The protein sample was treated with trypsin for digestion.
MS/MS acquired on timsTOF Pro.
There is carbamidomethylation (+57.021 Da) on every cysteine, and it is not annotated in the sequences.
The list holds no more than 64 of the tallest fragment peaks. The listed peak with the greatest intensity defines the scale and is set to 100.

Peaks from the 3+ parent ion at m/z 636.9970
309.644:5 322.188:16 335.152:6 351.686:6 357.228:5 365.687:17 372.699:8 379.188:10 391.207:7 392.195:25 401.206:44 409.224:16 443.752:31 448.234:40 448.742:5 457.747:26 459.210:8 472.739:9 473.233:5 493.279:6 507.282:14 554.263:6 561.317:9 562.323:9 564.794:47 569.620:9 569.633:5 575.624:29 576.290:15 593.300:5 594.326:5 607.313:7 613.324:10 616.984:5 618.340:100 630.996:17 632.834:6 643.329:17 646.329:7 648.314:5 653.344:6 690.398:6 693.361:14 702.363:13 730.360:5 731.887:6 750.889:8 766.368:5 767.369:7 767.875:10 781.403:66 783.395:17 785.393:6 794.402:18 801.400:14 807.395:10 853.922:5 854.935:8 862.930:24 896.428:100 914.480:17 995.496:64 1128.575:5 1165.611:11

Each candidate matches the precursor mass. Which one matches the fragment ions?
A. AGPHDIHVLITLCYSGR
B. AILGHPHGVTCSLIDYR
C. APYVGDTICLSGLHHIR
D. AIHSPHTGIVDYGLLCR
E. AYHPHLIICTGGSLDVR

The answer is AIHSPHTGIVDYGLLCR, option D.

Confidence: 99%
Ions assigned: 618.340 -> y5 | 896.428 -> y7 | 781.403 -> y6 | 995.496 -> y8 | 564.794 -> b11^2 | 401.206 -> b8^2 | 448.234 -> y3 | 575.624 -> y15^3 | 457.747 -> b9^2 | 392.195 -> b8-H2O^2 | 862.930 -> y15^2 | 794.402 -> y14^2 | 643.329 -> b6 | 630.996 -> parent-H2O^3 | 914.480 -> b9 | 783.395 -> b8-H2O | 322.188 -> b3 | 409.224 -> b4 | 801.400 -> b8 | 507.282 -> b10^2 | 693.361 -> y12-H2O^2 | 702.363 -> y12^2 | 1165.611 -> y10 | 561.317 -> y4 | 750.889 -> y13^2 | 372.699 -> b7^2 | 459.210 -> int HSPH | 646.329 -> b12^2 | 391.207 -> y6^2 | 335.152 -> y2 | 785.393 -> y14-H2O^2 | 1128.575 -> b11 | 853.922 -> y15-H2O^2 | 448.742 -> b9-H2O^2